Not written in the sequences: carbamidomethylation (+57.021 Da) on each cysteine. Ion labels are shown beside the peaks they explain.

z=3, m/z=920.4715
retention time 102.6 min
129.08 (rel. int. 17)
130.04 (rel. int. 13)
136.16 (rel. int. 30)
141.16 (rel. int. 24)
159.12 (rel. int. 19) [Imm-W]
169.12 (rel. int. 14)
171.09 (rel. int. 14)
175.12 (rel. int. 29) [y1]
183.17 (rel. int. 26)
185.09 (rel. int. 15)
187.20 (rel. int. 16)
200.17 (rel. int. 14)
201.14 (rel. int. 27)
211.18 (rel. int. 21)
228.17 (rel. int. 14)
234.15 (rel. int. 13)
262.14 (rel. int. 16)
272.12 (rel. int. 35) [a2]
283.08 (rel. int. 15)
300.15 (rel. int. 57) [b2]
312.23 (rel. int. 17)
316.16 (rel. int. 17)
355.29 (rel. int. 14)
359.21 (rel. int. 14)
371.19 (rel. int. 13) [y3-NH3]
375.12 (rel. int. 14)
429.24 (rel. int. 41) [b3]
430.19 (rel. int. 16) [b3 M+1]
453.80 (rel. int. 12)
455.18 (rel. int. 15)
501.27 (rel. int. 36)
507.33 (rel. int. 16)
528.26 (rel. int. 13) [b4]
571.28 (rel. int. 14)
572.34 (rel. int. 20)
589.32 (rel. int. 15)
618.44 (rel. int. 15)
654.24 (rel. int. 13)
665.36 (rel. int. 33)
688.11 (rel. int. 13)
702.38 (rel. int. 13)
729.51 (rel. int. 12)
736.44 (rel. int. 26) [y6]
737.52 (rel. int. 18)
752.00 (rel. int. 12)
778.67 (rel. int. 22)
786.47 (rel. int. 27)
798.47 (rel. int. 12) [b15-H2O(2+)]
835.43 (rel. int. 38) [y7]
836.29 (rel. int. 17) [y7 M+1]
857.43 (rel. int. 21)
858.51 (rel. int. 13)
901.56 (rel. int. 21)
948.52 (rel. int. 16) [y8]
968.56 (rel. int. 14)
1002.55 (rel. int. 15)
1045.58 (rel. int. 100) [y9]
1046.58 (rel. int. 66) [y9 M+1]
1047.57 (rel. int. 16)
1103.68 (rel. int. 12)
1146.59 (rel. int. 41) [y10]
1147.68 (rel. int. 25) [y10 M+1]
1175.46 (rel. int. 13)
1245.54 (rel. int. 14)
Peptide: LWEVTATDEAVQGNVTPIVSNFNVR
Match confidence: 0.90
Alternative assignments: none in contention
Mods: none; Theoretical neutral mass: 2758.3926 Da; Matched intensity: 41%; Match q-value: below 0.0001; Protein's organism: Mycolicibacterium smegmatis

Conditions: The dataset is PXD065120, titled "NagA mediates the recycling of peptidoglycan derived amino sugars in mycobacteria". Sample organism: Mycolicibacterium smegmatis. Conditions of this sample: material: whole cells; medium: Middlebrook 7H9; time: mid-exponential phase (OD600 0.8); genotype: wild type. Protein cleavage by trypsin. Instrument of acquisition: Orbitrap Fusion. Fragments were measured at unit resolution, so match them within 0.5 m/z.